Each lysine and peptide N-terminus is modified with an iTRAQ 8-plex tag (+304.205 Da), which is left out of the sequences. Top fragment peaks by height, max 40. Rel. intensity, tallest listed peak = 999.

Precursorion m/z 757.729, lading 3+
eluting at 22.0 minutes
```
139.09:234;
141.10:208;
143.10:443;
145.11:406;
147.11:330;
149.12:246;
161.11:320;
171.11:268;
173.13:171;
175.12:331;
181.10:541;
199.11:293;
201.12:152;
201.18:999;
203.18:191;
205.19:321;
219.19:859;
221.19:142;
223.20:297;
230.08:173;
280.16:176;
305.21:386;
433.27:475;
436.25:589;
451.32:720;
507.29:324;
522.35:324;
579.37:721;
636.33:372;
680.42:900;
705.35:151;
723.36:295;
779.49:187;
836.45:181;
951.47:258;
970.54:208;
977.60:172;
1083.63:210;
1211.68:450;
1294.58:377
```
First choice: MAESLDNNDPTVTGAK
Posterior probability: 0.99
Elemental formula: C81[13C]14H159N25[15N]2O34S
Backbone bonds with an ion: 12 of 15
Source protein: Ras-related protein Rab-3 (A0A3Q1I4K9)
Location: 186-201
Taxon: Acanthochromis polyacanthus
Neutral mass: 2270.165 Da
Order not shown by the fragments: N7-D9, P10-T11
Fragment matches: 451.32 = y1, 522.35 = y2, 579.37 = y3, 680.42 = y4, 779.49 = y5, 436.25 = b1, 507.29 = b2, 636.33 = b3, 723.36 = b4, 836.45 = b5, 951.47 = b6, 1294.58 = b9, 705.35 = b4-H2O, 305.21 = whole tag

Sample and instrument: The sample material stems from Acanthochromis polyacanthus. Experimental condition: material: whole brain; time: juvenile, 5 weeks old; extract: protein, tryptic peptides, SCX fractionated; mixed channels: control and elevated CO2 (short-term, long-term, inter-generational) for sensitive and tolerant parental phenotypes. Proteins were digested with trypsin. MS instrument: Q Exactive HF.